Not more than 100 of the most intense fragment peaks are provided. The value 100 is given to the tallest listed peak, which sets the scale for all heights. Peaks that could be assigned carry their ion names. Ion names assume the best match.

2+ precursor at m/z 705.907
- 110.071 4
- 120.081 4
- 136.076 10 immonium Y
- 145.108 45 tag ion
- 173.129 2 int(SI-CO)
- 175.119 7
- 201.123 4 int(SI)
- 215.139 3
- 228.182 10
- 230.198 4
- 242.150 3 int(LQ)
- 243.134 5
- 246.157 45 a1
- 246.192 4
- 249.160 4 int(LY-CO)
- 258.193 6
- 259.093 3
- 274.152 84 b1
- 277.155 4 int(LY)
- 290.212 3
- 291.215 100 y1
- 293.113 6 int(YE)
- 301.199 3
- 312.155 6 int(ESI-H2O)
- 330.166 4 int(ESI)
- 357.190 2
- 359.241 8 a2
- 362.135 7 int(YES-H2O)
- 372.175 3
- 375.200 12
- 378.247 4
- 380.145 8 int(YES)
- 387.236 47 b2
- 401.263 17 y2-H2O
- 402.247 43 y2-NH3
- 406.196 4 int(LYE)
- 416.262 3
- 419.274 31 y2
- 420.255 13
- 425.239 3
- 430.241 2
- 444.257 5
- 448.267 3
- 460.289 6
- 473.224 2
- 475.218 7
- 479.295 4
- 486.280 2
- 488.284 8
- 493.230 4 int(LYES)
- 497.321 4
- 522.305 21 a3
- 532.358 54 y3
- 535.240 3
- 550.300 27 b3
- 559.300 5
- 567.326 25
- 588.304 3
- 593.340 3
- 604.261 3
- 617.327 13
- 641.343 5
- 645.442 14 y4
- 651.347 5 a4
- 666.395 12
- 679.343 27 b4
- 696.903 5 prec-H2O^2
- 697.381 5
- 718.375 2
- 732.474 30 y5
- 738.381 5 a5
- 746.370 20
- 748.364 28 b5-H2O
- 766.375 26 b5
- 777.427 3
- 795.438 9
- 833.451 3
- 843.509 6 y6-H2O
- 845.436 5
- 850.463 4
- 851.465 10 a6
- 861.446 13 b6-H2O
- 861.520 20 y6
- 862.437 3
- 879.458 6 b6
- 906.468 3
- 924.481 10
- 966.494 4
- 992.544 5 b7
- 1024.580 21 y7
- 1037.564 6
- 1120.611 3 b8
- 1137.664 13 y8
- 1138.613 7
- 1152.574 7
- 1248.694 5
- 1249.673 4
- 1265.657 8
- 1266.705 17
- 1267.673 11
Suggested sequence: (itraq4)-ELYESILQK(itraq4) (confidence 99%)
Molecular formula: C59[13C]6H107N13[15N]2O19
Calculated monoisotopic mass: 1409.8010 Da
Species: Mus musculus
Neutral mass: 1409.799 Da
Stretches of unproven order: none

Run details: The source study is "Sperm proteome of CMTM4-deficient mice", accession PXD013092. Organism: Mus musculus. Recorded for this sample: material: sperm; itraq mix: Cmtm4 knockout and wild type. Digestion protease: trypsin. The mass spectrometer was Q Exactive.